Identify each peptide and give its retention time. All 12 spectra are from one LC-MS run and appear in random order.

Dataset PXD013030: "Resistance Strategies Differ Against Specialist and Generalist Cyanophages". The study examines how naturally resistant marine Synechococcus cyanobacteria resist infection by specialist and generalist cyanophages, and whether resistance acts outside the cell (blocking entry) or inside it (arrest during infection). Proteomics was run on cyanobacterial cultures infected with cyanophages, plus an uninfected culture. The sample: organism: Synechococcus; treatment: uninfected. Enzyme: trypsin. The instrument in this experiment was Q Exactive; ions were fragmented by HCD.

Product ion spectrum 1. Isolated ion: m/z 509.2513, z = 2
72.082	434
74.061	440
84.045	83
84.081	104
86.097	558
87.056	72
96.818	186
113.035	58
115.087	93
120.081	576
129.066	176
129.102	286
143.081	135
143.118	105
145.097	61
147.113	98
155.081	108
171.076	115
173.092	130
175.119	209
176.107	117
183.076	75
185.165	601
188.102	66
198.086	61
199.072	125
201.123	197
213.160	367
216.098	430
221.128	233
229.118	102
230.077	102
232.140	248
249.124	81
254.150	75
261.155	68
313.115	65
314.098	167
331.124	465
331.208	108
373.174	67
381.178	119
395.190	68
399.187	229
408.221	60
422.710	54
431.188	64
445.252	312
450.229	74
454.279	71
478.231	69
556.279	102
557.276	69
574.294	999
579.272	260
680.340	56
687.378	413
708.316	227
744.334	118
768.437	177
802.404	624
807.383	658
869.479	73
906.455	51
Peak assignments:
175.119 → y1 +R
232.140 → y2 +G
331.208 → y3 +V
445.252 → y4 +N
574.294 → y5 +E
687.378 → y6 +I
802.404 → y7 +D
216.098 → b2 +TN
331.124 → b3 +D
556.279 → y5-H2O
198.086 → b2-H2O
199.072 → b2-NH3
313.115 → b3-H2O
314.098 → b3-NH3
74.061 → a1
188.102 → a2
201.123 → int. DI-CO
229.118 → int. DI
230.077 → int. ND
72.082 → imm V
84.045 → imm E-H2O
86.097 → imm L/I
87.056 → imm N
Rank 1: TNDIENVGR
Est. probability: 99%
Retention time: 59.6 min

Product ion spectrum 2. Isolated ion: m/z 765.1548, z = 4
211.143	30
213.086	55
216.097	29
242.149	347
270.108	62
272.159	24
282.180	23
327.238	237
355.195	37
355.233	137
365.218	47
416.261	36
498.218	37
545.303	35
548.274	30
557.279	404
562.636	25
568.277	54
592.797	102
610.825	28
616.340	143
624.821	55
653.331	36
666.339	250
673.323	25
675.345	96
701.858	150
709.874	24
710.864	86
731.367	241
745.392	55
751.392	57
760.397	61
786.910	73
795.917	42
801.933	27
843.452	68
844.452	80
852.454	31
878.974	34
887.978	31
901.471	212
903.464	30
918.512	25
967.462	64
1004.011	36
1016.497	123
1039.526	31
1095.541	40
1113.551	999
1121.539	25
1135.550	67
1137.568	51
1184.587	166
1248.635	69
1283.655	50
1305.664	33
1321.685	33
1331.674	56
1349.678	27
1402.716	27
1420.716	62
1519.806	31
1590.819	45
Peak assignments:
416.261 → y3 +QLR
545.303 → y4 +E
616.340 → y5 +A
731.367 → y6 +D
844.452 → y7 +I
901.471 → y8 +G
1016.497 → y9 +D
1113.551 → y10 +P
557.279 → y10 2+
1184.587 → y11 +A
592.797 → y11 2+
1283.655 → y12 +V
242.149 → b3 +AIG
355.233 → b4 +L
1321.685 → b14
709.874 → b15 2+ +P
745.392 → b16 2+ +A
801.933 → b17 2+ +I
852.454 → b18 2+ +T
887.978 → b19 2+ +A
1095.541 → y10-H2O
548.274 → y10-H2O 2+
903.464 → y18-H2O 2+
843.452 → b18-H2O 2+
878.974 → b19-H2O 2+
327.238 → a4
211.143 → int. LP
213.086 → int. PD
270.108 → int. PDG
272.159 → int. TAV
282.180 → int. PAI
498.218 → int. PDGID
Rank 1: AIGLPLFAAEGHGSPAITAVAPDGIDAEQLR
Est. probability: 99%
Retention time: 210.5 min

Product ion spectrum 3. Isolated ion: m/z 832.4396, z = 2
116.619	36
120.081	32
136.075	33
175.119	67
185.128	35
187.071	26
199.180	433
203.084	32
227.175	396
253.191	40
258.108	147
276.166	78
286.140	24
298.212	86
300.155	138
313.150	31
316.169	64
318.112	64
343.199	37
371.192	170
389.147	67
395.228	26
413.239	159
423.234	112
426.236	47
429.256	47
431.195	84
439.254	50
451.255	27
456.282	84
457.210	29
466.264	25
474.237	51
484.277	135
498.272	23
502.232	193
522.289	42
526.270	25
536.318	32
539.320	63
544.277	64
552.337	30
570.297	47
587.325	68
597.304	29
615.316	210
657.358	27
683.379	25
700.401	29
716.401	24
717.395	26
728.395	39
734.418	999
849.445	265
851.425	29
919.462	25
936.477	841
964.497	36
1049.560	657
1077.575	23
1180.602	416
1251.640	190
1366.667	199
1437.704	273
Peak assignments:
175.119 → y1 +R
276.166 → y2 +T
423.234 → y3 +F
536.318 → y4 +L
734.418 → y6 +PT
849.445 → y7 +D
936.477 → y8 +S
1049.560 → y9 +L
1180.602 → y10 +M
1251.640 → y11 +A
1366.667 → y12 +D
1437.704 → y13 +A
227.175 → b2 +LL
298.212 → b3 +A
413.239 → b4 +D
484.277 → b5 +A
615.316 → b6 +M
728.395 → b7 +L
717.395 → y6-NH3
395.228 → b4-H2O
466.264 → b5-H2O
597.304 → b6-H2O
199.180 → a2
456.282 → a5
587.325 → a6
700.401 → a7
185.128 → int. LA
187.071 → int. AD
203.084 → int. AM
258.108 → int. ADA
300.155 → int. LAD
316.169 → int. AML
318.112 → int. DAM
371.192 → int. LADA
389.147 → int. ADAM
431.195 → int. DAML
120.081 → imm F
Rank 1: LLADAMLSDPTLFTR
Est. probability: 99%
Retention time: 203.1 min

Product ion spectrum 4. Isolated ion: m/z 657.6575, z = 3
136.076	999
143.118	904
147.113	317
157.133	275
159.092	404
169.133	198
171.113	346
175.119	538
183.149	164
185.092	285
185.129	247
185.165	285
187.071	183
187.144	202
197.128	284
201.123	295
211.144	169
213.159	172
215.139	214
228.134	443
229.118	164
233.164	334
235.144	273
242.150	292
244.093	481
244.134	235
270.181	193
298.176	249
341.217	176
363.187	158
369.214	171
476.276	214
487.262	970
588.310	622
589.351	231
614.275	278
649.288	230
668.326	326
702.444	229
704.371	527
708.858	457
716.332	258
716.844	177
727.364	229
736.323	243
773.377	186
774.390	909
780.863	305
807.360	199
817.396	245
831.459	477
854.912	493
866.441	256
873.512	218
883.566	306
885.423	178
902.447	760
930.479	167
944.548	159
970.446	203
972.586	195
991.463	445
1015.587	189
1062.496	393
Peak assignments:
175.119 → y1 +R
487.262 → y5
244.134 → y5 2+
588.310 → y6 +T
774.390 → y7 +W
902.447 → y8 +Q
244.093 → b2 +QD
614.275 → b6
727.364 → b7 +I
970.446 → b9 +DQ
885.423 → y8-NH3
159.092 → imm W
Rank 1: QDALDAIDQVQWTPASGR
Est. probability: 99%
Retention time: 177.8 min

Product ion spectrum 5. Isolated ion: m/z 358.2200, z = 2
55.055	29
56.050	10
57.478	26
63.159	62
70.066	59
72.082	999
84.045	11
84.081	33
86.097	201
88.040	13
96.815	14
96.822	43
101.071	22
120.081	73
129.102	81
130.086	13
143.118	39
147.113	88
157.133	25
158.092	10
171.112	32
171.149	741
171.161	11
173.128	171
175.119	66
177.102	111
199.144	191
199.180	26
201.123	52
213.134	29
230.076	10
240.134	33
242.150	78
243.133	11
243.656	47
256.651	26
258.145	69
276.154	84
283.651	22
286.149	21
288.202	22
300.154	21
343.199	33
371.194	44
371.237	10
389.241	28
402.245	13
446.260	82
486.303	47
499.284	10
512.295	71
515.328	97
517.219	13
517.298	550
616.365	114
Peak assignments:
147.113 → y1 +K
276.154 → y2 +E
389.241 → y3 +L
446.260 → y4 +G
517.298 → y5 +A
616.365 → y6 +V
199.144 → b2 +VV
129.102 → y1-H2O
130.086 → y1-NH3
258.145 → y2-H2O
499.284 → y5-H2O
171.149 → a2
143.118 → int. VA-CO
171.112 → int. VA
242.150 → int. AGL
243.133 → int. LE
300.154 → int. GLE
371.194 → int. AGLE
72.082 → imm V
84.045 → imm E-H2O
84.081 → imm K-NH3
86.097 → imm L/I
Rank 1: VVAGLEK
Est. probability: 99%
Retention time: 51.3 min

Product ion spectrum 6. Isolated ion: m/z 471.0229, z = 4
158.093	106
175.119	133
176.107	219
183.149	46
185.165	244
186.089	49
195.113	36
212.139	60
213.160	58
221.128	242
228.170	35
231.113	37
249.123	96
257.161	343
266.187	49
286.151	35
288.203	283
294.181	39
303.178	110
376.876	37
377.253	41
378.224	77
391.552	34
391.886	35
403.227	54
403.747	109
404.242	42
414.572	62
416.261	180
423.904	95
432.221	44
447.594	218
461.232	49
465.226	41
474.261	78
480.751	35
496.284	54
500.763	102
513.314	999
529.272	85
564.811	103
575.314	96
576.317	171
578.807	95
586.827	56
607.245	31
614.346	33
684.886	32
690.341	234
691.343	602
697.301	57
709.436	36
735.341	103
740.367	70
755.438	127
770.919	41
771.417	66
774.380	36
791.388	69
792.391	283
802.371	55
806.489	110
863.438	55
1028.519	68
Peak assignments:
175.119 → y1 +R
303.178 → y2 +Q
416.261 → y3 +L
513.314 → y4 +P
257.161 → y4 2+
709.436 → y6 +PV
806.489 → y7 +P
403.747 → y7 2+
770.919 → y13 2+
213.160 → b2 +LV
586.827 → b10 2+
391.552 → b10 3+
423.904 → b11 3+ +P
684.886 → b12 2+ +V
158.093 → y1-NH3
286.151 → y2-NH3
496.284 → y4-NH3
185.165 → a2
294.181 → int. PPV
607.245 → int. PEENH
735.341 → int. PEENHK
391.886 → b10 3+ iso1
771.417 → y13 2+ iso1
Rank 1: LVKPEENHKPPVPLQR
Est. probability: 99%
Further peaks fit a co-eluting peptide: FTDTADLR, 2+, precursor 469.73. Ions: b2 249.123, y2 288.203, y3 403.227, y5 575.314, y6 690.341, y7 791.388
Retention time: 71.1 min

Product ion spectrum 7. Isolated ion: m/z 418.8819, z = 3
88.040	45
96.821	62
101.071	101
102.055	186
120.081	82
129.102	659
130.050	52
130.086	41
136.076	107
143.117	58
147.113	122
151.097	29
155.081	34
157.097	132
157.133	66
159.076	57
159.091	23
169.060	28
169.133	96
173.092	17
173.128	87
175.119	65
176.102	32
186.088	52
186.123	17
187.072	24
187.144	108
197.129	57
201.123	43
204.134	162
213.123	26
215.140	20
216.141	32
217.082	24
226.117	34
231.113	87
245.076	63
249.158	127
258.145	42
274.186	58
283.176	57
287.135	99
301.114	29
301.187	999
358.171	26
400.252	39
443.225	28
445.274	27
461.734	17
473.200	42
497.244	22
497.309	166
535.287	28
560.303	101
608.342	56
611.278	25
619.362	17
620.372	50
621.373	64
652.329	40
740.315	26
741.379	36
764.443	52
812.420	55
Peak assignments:
147.113 → y1 +K
204.134 → y2 +G
301.187 → y3 +P
151.097 → y3 2+
400.252 → y4 +V
497.309 → y5 +P
249.158 → y5 2+
741.379 → y7 +DE
812.420 → y8 +A
157.097 → b2 +GV
258.145 → b3 +T
443.225 → b5 +GQ
130.086 → y1-NH3
186.123 → y2-H2O
283.176 → y3-H2O
608.342 → y6-H2O
461.734 → y9-H2O 2+
611.278 → b7-H2O
740.315 → b8-H2O
129.102 → a2
155.081 → int. PG
159.076 → int. TG
169.133 → int. PV-CO
173.128 → int. VT-CO
186.088 → int. GQ
187.072 → int. AD
197.129 → int. PV
201.123 → int. VT
217.082 → int. DE-CO
245.076 → int. DE
287.135 → int. TGQ
358.171 → int. TGQA
88.040 → imm D
101.071 → imm Q
102.055 → imm E
Rank 1: GVTGQADEPVPGK
Est. probability: 99%
Retention time: 59.6 min

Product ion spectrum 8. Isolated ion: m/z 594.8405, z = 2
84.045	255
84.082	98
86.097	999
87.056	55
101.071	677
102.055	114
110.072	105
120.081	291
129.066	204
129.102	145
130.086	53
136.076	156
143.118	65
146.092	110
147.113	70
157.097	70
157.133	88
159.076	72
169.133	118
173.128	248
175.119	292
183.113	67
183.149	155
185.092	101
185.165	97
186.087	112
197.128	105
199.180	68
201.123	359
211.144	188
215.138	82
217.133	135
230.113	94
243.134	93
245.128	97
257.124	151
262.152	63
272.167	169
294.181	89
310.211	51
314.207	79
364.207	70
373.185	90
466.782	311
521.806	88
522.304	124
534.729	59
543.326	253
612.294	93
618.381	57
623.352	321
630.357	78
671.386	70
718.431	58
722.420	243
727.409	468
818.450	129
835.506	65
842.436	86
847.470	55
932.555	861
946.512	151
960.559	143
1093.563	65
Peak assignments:
175.119 → y1 +R
262.152 → y2 +S
522.304 → y4 +FI
623.352 → y5 +T
722.420 → y6 +V
835.506 → y7 +L
932.555 → y8 +P
466.782 → y8 2+
129.066 → b2 +AG
257.124 → b3 +Q
245.128 → y2-NH3
521.806 → y9-H2O 2+
101.071 → a2
173.128 → int. VT-CO
183.113 → int. VT-H2O
183.149 → int. PL-CO
186.087 → int. GQ
201.123 → int. VT
211.144 → int. PL
310.211 → int. PLV
314.207 → int. LVT
84.045 → imm Q-NH3
86.097 → imm L/I
120.081 → imm F
Rank 1: AGQPLVTFISR
Est. probability: 99%
Retention time: 150.8 min

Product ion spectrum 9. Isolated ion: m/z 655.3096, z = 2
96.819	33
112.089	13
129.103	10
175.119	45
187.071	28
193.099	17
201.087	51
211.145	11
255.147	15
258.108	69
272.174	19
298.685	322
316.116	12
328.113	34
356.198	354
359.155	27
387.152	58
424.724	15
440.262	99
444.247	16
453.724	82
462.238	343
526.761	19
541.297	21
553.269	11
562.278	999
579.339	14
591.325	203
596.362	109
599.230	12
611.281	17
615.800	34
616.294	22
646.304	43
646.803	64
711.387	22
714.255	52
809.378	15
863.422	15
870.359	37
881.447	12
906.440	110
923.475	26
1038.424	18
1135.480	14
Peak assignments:
175.119 → y1 +R
272.174 → y2 +P
440.262 → y4 +PA
596.362 → y5 +R
711.387 → y6 +D
356.198 → y6 2+
923.475 → y8 +PD
462.238 → y8 2+
526.761 → y9 2+ +E
562.278 → y10 2+ +A
187.071 → b2 +AD
258.108 → b3 +A
387.152 → b4 +E
599.230 → b6 +PD
714.255 → b7 +D
870.359 → b8 +R
255.147 → y2-NH3
579.339 → y5-NH3
906.440 → y8-NH3
453.724 → y8-NH3 2+
553.269 → y10-H2O 2+
611.281 → y11-NH3 2+
359.155 → a4
646.304 → prec-H2O 2+
646.803 → prec-NH3 2+
201.087 → int. AE
316.116 → int. DAE
328.113 → int. PDD
Rank 1: ADAEPDDRPAPR
Est. probability: 99%
Retention time: 45.7 min

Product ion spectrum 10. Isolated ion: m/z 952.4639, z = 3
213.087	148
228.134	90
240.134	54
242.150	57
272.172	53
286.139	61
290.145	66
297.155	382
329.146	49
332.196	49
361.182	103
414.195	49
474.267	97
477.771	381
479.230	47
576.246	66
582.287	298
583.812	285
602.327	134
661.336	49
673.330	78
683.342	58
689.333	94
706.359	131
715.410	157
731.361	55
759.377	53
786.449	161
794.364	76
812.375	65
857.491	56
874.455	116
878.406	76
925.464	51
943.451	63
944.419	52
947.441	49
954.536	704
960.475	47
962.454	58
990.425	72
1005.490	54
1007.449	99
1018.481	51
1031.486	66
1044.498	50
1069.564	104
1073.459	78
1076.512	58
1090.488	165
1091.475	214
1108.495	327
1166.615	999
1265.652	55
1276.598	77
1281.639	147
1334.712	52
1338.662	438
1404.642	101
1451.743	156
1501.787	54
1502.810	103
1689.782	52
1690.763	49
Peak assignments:
290.145 → y2 +DR
361.182 → y3 +A
474.267 → y4 +L
602.327 → y5 +Q
715.410 → y6 +L
786.449 → y7 +A
857.491 → y8 +A
954.536 → y9 +P
477.771 → y9 2+
1069.564 → y10 +D
1166.615 → y11 +P
583.812 → y11 2+
1281.639 → y12 +D
1338.662 → y13 +G
1451.743 → y14 +L
874.455 → y17 2+ +PAQ
332.196 → b3 +FAL
479.230 → b4 +M(ox)
706.359 → b6 +NL
878.406 → b8 +GD
1007.449 → b9 +E
1108.495 → b10 +T
1276.598 → b12 +PA
1404.642 → b13 +Q
1689.782 → b16 +LGD
576.246 → b5-NH3
689.333 → b6-NH3
943.451 → b9-CH4SO
990.425 → b9-NH3
1044.498 → b10-CH4SO
1090.488 → b10-H2O
1091.475 → b10-NH3
213.087 → int. DP
228.134 → int. NL
240.134 → int. PAA
242.150 → int. QL
286.139 → int. LGD
297.155 → int. PAQ
414.195 → int. QLGD
582.287 → int. PAQLGD
Rank 1: FALM(ox)NLGDETPAQLGDPDPAALQLADR
Est. probability: 99%
Retention time: 202.2 min

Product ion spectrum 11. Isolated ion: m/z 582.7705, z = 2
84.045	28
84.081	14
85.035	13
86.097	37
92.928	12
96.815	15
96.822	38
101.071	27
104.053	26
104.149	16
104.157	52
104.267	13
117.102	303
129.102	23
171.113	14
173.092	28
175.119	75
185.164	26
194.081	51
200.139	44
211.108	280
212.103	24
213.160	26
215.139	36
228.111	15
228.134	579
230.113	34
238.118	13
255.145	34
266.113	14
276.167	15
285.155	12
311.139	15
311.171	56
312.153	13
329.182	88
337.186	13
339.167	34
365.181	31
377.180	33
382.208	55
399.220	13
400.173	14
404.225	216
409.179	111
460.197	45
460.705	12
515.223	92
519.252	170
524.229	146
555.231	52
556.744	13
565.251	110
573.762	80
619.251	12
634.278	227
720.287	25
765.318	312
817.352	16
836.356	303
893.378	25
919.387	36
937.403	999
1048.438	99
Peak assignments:
175.119 → y1 +R
276.167 → y2 +T
404.225 → y4 +GA
519.252 → y5 +D
634.278 → y6 +D
765.318 → y7 +M
836.356 → y8 +A
937.403 → y9 +T
228.134 → b2 +VQ
329.182 → b3 +T
919.387 → y9-H2O
460.197 → y9-H2O 2+
1048.438 → y10-NH3
524.229 → y10-H2O 2+
211.108 → b2-NH3
311.171 → b3-H2O
312.153 → b3-NH3
382.208 → b4-H2O
200.139 → a2
573.762 → prec-H2O 2+
173.092 → int. TA
212.103 → int. QT-H2O
230.113 → int. QT
84.045 → imm Q-NH3
101.071 → imm Q
104.053 → imm M
Rank 1: VQTAMDDGATR
Est. probability: 99%
Retention time: 51.3 min

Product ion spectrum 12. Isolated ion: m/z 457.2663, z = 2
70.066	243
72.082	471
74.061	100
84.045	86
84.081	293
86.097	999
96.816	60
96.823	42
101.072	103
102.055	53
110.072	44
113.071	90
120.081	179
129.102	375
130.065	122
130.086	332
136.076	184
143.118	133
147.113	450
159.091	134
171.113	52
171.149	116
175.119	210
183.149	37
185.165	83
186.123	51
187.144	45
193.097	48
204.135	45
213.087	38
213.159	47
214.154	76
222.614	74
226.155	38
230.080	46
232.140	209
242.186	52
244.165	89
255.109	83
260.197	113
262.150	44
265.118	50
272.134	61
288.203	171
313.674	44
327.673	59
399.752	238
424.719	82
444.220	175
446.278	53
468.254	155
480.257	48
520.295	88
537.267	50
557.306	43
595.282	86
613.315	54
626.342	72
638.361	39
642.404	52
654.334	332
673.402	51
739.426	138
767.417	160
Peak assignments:
147.113 → y1 +K
260.197 → y2 +L
446.278 → y3 +W
642.404 → y5 +PV
399.752 → y6 2+ +R
272.134 → b2 +DR
468.254 → b4 +PV
654.334 → b5 +W
327.673 → b5 2+
767.417 → b6 +L
129.102 → y1-H2O
130.086 → y1-NH3
242.186 → y2-H2O
255.109 → b2-NH3
626.342 → a5
739.426 → a6
70.066 → imm P
72.082 → imm V
84.081 → imm K-NH3
86.097 → imm L/I
159.091 → imm W
Rank 1: DRPVWLK
Est. probability: 99%
Retention time: 95.4 min